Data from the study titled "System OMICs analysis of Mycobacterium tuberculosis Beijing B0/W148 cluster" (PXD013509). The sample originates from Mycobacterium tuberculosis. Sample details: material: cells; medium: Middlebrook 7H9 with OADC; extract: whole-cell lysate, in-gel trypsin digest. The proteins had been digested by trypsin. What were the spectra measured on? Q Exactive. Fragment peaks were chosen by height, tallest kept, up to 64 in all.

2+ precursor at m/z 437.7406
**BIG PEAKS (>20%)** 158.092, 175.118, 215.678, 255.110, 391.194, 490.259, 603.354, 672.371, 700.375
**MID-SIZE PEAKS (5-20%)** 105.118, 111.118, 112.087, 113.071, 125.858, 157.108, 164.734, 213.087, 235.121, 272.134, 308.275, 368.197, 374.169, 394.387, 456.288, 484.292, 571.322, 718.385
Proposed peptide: DRLVSER (near certain)
Elemental formula: C35H63N13O13; Explained intensity: 75%; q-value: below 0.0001; Protein: Mycocerosate synthase (mas, A0ABD4Q2W2); Position in protein: 1183-1189; Protein's organism: Mycobacterium tuberculosis; Measured neutral mass: 873.467 Da; Stretches of unproven order: D1-R2
Fragment matches: 175.118 [y1], 255.110 [b2-NH3], 603.354 [y5], 490.259 [y4], 391.194 [y3], 700.375 [b6], 158.092 [y1-NH3], 672.371 [a6], 368.197 [b3-NH3], 571.322 [b5], 112.087 [immonium R-NH3], 484.292 [b4], 272.134 [b2], 374.169 [y3-NH3], 157.108 [y1-H2O]